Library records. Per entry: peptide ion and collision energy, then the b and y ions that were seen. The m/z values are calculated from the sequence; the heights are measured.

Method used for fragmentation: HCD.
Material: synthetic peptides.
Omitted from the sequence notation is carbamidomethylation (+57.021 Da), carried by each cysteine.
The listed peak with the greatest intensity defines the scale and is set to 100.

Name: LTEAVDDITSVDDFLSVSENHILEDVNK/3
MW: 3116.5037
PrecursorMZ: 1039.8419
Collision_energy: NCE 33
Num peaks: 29
147.1128 20 y(1)
215.1390 71 b(2)
261.1557 71 y(2)
344.1816 55 b(3)
360.2242 37 y(3)
415.2187 100 b(4)
475.2511 40 y(4)
514.2871 18 b(5)
604.2937 27 y(5)
649.3228 21 y(11)^2
717.3777 67 y(6)
742.3730 19 y(13)^2
744.3410 17 b(7)
798.9150 14 y(14)^2
830.4618 23 y(7)
857.4251 18 b(8)
872.4492 19 y(15)^2
967.5208 28 y(8)
987.4762 21 y(17)^2
1037.0104 16 y(18)^2
1080.5264 30 y(19)^2
1081.5636 36 y(9)
1131.0503 44 y(20)^2
1210.6062 16 y(10)
1297.6383 97 y(11)
1302.6193 28 y(23)^2
1396.7067 37 y(12)
1483.7388 79 y(13)
1596.8228 19 y(14)

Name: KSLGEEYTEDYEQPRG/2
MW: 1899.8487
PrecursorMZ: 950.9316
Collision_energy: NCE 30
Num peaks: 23
216.1343 16 b(2)
329.1932 52 y(3)
386.2398 11 b(4)
457.2518 52 y(4)
515.2824 25 b(5)
586.2944 26 y(5)
644.3250 27 b(6)
749.3577 100 y(6)
807.3883 21 b(7)
843.3681 6 y(14)^2
864.3846 46 y(7)
886.8841 7 y(15)^2
908.4360 9 b(8)
913.4156 7 b(15)^2
993.4272 42 y(8)
1037.4786 7 b(9)
1094.4749 89 y(9)
1152.5055 23 b(10)
1257.5382 57 y(10)
1386.5808 32 y(11)
1515.6234 9 y(12)
1572.6449 15 y(13)
1572.6700 15 b(13)

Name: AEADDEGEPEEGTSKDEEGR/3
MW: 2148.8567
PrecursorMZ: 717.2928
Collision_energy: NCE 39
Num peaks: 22
175.1190 9 y(1)
181.0951 3 y(3)^2
201.0870 86 b(2)
232.1404 24 y(2)
272.1241 7 b(3)
361.1830 12 y(3)
387.1510 4 b(4)
489.7280 9 y(9)^2
490.2256 34 y(4)
554.2493 19 y(10)^2
605.2526 16 y(5)
618.7706 10 y(11)^2
667.2969 100 y(12)^2
733.3475 8 y(6)
760.3290 9 y(14)^2
820.3795 21 y(7)
921.4272 9 y(8)
978.4487 43 y(9)
1107.4912 23 y(10)
1236.5338 11 y(11)
1333.5867 56 y(12)
1519.6506 4 y(14)

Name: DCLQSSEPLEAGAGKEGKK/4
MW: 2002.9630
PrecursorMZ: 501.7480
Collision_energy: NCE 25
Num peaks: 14
147.1128 3 y(1)
276.0649 6 b(2)
389.1489 5 b(3)
395.5593 55 y(12)^3
423.2456 3 y(9)^2
517.2075 6 b(4)
544.3090 7 y(11)^2
592.8353 100 y(12)^2
604.2396 8 b(5)
657.3566 7 y(13)^2
691.2715 2 b(6)
744.3887 4 y(15)^2
774.4468 2 y(8)
820.3141 3 b(7)

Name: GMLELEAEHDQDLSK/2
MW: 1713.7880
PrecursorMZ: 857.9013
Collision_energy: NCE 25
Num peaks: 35
147.1128 25 y(1)
189.0692 25 b(2)
234.1448 69 y(2)
302.1533 40 b(3)
347.2289 45 y(3)
431.1959 54 b(4)
462.2558 14 y(4)
521.7437 2 y(9)^2
544.2800 21 b(5)
586.2650 10 y(10)^2
590.3144 32 y(5)
642.8069 57 y(11)^2
673.3225 26 b(6)
684.7905 9 b(12)^2
705.3414 38 y(6)
707.3282 44 y(12)^2
741.3325 3 b(13)^2
744.3597 20 b(7)
763.8703 79 y(13)^2
784.8485 4 b(14)^2
829.3905 13 y(14)^2
842.4003 74 y(7)
873.4022 17 b(8)
971.4429 50 y(8)
1010.4612 20 b(9)
1042.4800 100 y(9)
1125.4882 27 b(10)
1171.5226 92 y(10)
1253.5466 13 b(11)
1284.6067 59 y(11)
1368.5736 40 b(12)
1413.6492 27 y(12)
1481.6577 43 b(13)
1526.7333 7 y(13)
1568.6897 22 b(14)

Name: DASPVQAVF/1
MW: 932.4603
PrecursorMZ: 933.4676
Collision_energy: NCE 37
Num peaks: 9
166.0863 39 y(1)
187.0713 82 b(2)
265.1547 40 y(2)
274.1034 100 b(3)
371.1561 71 b(4)
464.2504 8 y(4)
470.2245 50 b(5)
598.2831 30 b(6)
669.3203 39 b(7)

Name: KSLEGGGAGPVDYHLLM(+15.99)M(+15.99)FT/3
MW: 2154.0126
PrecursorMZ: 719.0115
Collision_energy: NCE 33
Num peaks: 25
120.0655 33 y(1)
216.1343 8 b(2)
267.1339 17 y(2)
329.2183 7 b(3)
350.6848 8 b(8)^2
379.1956 11 b(9)^2
427.7220 9 b(10)^2
458.2609 13 b(4)
477.2562 5 b(11)^2
515.2824 6 b(5)
534.7697 11 b(12)^2
561.2047 4 y(4)
616.3013 4 b(13)^2
629.3253 26 b(7)
684.8307 96 b(14)^2
700.3624 30 b(8)
741.3728 100 b(15)^2
757.3839 95 b(9)
797.9149 75 b(16)^2
871.4326 89 b(17)^2
944.9503 23 b(18)^2
953.5051 7 b(11)
1068.5320 30 b(12)
1231.5953 22 b(13)
1368.6543 3 b(14)

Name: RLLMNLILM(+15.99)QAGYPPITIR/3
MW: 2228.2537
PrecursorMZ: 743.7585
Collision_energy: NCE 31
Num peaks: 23
175.1190 12 y(1)
288.2030 3 y(2)
348.7238 35 y(6)^2
371.2256 5 b(6)^2
389.2507 7 y(3)
427.7677 11 b(7)^2
484.3097 5 b(8)^2
557.8274 10 b(9)^2
599.3875 12 y(5)
628.3599 11 b(5)
657.3752 21 b(11)^2
696.4403 100 y(6)
741.4440 25 b(6)
744.9158 10 y(13)^2
854.5281 54 b(7)
859.5036 10 y(7)
916.5251 68 y(8)
967.6121 32 b(8)
987.5622 24 y(9)
1114.6475 12 b(9)
1115.6207 24 y(10)
1262.6561 5 y(11)
1375.7402 4 y(12)